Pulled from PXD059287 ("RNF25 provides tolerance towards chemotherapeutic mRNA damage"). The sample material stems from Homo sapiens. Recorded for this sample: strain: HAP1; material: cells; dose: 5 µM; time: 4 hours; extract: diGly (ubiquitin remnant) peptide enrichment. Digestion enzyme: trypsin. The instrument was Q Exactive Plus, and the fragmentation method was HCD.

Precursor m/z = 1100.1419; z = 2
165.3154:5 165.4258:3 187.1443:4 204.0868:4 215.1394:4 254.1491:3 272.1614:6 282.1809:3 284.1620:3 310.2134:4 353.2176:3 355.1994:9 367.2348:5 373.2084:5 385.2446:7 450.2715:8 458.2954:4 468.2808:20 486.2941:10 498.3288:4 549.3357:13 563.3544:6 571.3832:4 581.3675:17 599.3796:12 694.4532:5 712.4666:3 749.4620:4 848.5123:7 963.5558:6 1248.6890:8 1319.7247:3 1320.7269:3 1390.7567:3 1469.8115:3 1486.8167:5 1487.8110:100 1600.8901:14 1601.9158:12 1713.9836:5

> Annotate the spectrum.
y2 at 282.1809, y3 at 353.2176, y5 at 549.3357, y7 at 749.4620, y8 at 848.5123, y9 at 963.5558, y12 at 1248.6890, y13 at 1319.7247, y14 at 1390.7567, y15 at 1487.8110, y16 at 1600.8901, y17 at 1713.9836, b2 at 215.1394, b4 at 373.2084, b5 at 486.2941, b6 at 599.3796, b7 at 712.4666, y15-H2O at 1469.8115, b3-H2O at 284.1620, b4-H2O at 355.1994, b5-H2O at 468.2808, b6-H2O at 581.3675, b7-H2O at 694.4532, a2 at 187.1443, a5 at 458.2954, a6 at 571.3832, int. LSA-H2O at 254.1491, int. LSA at 272.1614, int. LPV at 310.2134, int. LSAL at 385.2446, y13 13C at 1320.7269

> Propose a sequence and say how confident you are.
TLSALLLPAAGLDDVSLPVAPR(+10) [0.99]